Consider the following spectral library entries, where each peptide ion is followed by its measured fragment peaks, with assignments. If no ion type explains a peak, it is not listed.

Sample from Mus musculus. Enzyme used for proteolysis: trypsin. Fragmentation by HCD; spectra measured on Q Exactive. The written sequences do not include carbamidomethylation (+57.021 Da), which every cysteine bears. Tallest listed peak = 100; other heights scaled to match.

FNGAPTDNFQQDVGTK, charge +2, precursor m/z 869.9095
[120.081, 27] [imm F] [129.103, 3] [y_1-H2O] [243.109, 4] [internal NGA]
[262.120, 31] [b_2] [301.131, 6] [b_3-H2O] [305.183, 18] [y_3]
[319.141, 73] [b_3] [362.182, 9] [a_4] [390.175, 7] [b_4]
[404.249, 19] [y_4] [519.276, 6] [y_5] [647.334, 9] [y_6]
[675.323, 52] [y_12++] [775.398, 9] [y_7] [946.397, 16] [b_9-H2O]
[1036.499, 6] [y_9] [1151.533, 19] [y_10] [1252.581, 9] [y_11]
[1349.633, 100] [y_12] [1477.682, 8] [y_14]
ID confidence: 0.99

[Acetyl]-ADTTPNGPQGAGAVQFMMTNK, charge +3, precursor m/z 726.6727
[226.118, 16] [internal PQ] [229.082, 21] [b_2] [261.155, 19] [y_2]
[269.125, 6] [internal PNG] [302.133, 6] [a_3] [312.119, 81] [b_3-H2O]
[330.129, 20] [b_3] [362.204, 28] [y_3] [413.166, 100] [b_4-H2O]
[441.202, 6] [y_7-H2O++] [493.244, 34] [y_4] [494.238, 24] [internal PNGPQ]
[624.283, 32] [y_5] [731.361, 7] [y_14-H2O++] [740.361, 5] [y_14++]
[768.870, 5] [y_15++] [771.345, 38] [y_6] [865.414, 26] [y_17-H2O++]
[874.415, 46] [y_17++] [881.404, 5] [y_7-H2O] [882.400, 19] [y_7-NH3]
[899.402, 32] [y_7] [915.936, 6] [y_18-H2O++] [916.433, 9] [y_18-NH3++]
[998.475, 19] [y_8] [1126.533, 30] [y_10] [1197.554, 6] [y_11]
[1254.605, 36] [y_12]
ID confidence: 0.99

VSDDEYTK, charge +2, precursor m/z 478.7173
[72.082, 100] [imm V] [74.061, 6] [imm T] [84.045, 3] [imm E-H2O]
[84.081, 11] [imm K-NH3] [102.056, 3] [imm E] [129.103, 10] [y_1-H2O]
[130.087, 2] [y_1-NH3] [136.076, 3] [imm Y] [147.114, 10] [y_1]
[159.113, 15] [a_2] [187.109, 6] [b_2] [245.077, 2] [internal DE]
[248.162, 10] [y_2] [360.104, 3] [internal DDE] [399.151, 2] [b_4-H2O]
[411.224, 7] [y_3] [655.291, 3] [y_5] [770.322, 8] [y_6]
[857.351, 18] [y_7]
ID confidence: 0.99